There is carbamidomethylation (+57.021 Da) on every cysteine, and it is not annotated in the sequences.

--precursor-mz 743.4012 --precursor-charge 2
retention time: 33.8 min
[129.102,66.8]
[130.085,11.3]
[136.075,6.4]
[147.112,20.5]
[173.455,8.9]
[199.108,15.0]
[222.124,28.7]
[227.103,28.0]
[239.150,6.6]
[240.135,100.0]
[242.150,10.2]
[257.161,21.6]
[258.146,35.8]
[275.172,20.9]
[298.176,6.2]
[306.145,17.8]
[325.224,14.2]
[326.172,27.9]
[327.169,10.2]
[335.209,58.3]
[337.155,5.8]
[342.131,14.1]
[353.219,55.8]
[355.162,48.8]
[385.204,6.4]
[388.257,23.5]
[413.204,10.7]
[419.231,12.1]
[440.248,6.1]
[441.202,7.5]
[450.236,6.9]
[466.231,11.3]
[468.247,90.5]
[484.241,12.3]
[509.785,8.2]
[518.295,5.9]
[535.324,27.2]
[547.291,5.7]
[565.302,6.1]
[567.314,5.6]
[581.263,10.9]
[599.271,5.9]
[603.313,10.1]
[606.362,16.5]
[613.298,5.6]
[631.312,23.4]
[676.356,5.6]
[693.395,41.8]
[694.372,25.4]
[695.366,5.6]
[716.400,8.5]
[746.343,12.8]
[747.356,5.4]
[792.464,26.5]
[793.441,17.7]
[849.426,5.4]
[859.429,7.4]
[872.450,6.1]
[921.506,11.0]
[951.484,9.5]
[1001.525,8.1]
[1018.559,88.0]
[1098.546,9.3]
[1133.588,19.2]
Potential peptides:
1) [Gln->pyro-Glu]-QKIDPEVSAFLQK [very high, 99%]
Precursor error: +0.2 ppm
Matched intensity: 80%
Backbone bonds with an ion: 11 of 12
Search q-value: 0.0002
Species: Mus musculus
Observed mass: 1484.788 Da
Peak identities:
mz,ion
129.102,y1-H2O
130.085,y1-NH3
147.112,y1
199.108,internal PE-CO
222.124,b2-H2O
227.103,internal PE
240.135,b2
242.150,internal LQ
257.161,y2-H2O
258.146,y2-NH3
275.172,y2
306.145,internal SAF
325.224,a3
326.172,internal IDP
335.209,b3-H2O
342.131,internal DPE
353.219,b3
388.257,y3
413.204,internal PEVS
419.231,internal SAFL
440.248,a4
441.202,internal DPEV
450.236,b4-H2O
468.247,b4
484.241,internal PEVSA
509.785,y9++
518.295,y4-NH3
535.324,y4
547.291,b5-H2O
565.302,b5
606.362,y5
631.312,internal PEVSAF
693.395,y6
792.464,y7
921.506,y8
951.484,b9
1001.525,y9-NH3
1018.559,y9
1098.546,b10
1133.588,y10

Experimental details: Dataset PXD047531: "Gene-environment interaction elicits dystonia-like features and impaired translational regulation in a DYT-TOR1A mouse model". The material is from Mus musculus. The study tests whether a peripheral nerve crush injury triggers dystonia-like movement in mice carrying the DYT-TOR1A knock-in mutation, compared with wild-type mice. Cortex, striatum and cerebellum from injured and naive animals were profiled by proteomics as part of a multi-omic analysis. Peptides were produced with trypsin as the protease. Recorded with HCD fragmentation (instrument: Orbitrap Fusion).